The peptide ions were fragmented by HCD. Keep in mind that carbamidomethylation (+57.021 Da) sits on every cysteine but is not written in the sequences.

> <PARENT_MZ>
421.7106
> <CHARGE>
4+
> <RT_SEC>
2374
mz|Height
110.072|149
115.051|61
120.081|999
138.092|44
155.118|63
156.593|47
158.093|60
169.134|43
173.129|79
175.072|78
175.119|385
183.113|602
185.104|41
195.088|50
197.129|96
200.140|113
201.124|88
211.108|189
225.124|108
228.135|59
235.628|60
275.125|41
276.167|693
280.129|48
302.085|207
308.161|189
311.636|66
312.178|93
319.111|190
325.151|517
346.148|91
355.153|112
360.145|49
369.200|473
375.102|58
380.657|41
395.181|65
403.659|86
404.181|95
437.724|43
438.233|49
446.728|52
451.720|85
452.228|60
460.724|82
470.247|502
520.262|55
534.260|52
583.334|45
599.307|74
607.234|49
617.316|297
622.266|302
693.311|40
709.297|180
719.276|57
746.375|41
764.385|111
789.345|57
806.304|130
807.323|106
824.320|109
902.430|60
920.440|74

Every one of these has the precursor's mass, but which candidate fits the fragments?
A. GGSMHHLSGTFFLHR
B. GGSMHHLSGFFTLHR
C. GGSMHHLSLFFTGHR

C, which is GGSMHHLSLFFTGHR.

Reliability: high
Interpreted peaks:
mz,ion
110.072,imm(H)
115.051,b2
120.081,imm(F)
156.593,y2(2+)
158.093,y1-NH3
173.129,int(LS-CO)
175.119,y1
183.113,int(LS-H2O)
185.104,y3(2+)
195.088,int(GH)
201.124,int(LS)
235.628,y4(2+)
275.125,int(HH)
312.178,y2
369.200,y3
395.181,b8-H2O(2+)
404.181,b8(2+)
451.720,b9-H2O(2+)
460.724,b9(2+)
470.247,y4
534.260,b10(2+)
599.307,y5-H2O
617.316,y5
746.375,y6-H2O
764.385,y6
789.345,b8-H2O
902.430,b9-H2O
920.440,b9